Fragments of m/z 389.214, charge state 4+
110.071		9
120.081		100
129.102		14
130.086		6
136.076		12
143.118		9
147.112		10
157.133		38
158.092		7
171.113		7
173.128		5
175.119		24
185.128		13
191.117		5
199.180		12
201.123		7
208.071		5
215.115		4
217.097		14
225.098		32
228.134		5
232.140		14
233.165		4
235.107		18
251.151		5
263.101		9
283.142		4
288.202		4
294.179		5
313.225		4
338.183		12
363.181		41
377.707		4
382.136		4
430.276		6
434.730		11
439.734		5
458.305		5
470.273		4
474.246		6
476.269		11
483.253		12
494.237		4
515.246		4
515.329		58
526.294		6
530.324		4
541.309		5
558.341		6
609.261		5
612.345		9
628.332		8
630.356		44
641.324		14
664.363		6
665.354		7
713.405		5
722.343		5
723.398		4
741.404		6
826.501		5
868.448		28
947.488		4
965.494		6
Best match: SHIVGRPMSILMGR
Estimated probability: 99%
Molecular formula: C66H116N22O17S2
Monoisotopic mass: 1552.8330 Da
Intensity explained: 24%
Bond coverage: 8 of 13
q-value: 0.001
Observed mass: 1552.827 Da
Order not fixed by the main ion series: S1-H2, V4-M8
Interpreted peaks:
  110.071 imm H
  158.092 y1-NH3
  175.119 y1
  215.115 y2-NH3
  225.098 b2
  232.140 y2
  338.183 b3
  363.181 y3
  439.734 b8²⁺
  474.246 b9-H2O²⁺
  476.269 y4
  483.253 b9²⁺
  947.488 b9-H2O
  965.494 b9

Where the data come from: Biological source: Maribacter sp. MAR_2009_72. Conditions of this sample: strain: MAR_2009_72 (DSM 29384); material: cells; medium: HaHa_100V with 0.3 g/L casamino acids; treatment: galactose; dose: 2 g/L; time: harvest at OD600 0.25. Proteolysis: trypsin. MS2 spectra: HCD, acquired on Q Exactive HF.